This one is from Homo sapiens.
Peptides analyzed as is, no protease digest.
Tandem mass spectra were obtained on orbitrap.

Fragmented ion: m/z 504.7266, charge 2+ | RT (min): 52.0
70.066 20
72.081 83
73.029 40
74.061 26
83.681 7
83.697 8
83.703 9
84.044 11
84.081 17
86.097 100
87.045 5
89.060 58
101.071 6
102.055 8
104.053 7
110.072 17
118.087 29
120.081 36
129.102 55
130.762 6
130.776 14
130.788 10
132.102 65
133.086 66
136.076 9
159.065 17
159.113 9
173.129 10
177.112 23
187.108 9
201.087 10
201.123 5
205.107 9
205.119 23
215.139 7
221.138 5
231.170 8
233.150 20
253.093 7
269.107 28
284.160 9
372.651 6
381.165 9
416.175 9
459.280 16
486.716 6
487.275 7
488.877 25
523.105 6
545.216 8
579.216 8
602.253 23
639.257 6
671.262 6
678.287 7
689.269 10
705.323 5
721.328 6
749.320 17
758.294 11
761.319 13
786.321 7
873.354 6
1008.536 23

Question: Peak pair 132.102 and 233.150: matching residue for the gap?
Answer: Taking the difference yields 101.048, in agreement with threonine (T), residue mass 101.048.

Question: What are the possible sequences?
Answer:
  MHFESGSTL (confidence 99%)

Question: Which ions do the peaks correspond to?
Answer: 74.061 -> Imm-T; 84.044 -> Imm-E-H2O; 86.097 -> Imm-L/I; 102.055 -> Imm-E; 104.053 -> Imm-M; 110.072 -> Imm-H; 120.081 -> Imm-F; 132.102 -> y1; 215.139 -> y2-H2O; 233.150 -> y2; 269.107 -> b2; 416.175 -> b3; 545.216 -> b4; 671.262 -> b6-H2O; 689.269 -> b6; 758.294 -> b7-H2O

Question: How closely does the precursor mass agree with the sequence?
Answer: The calculated m/z is 504.7264, so the error is +0.4 ppm.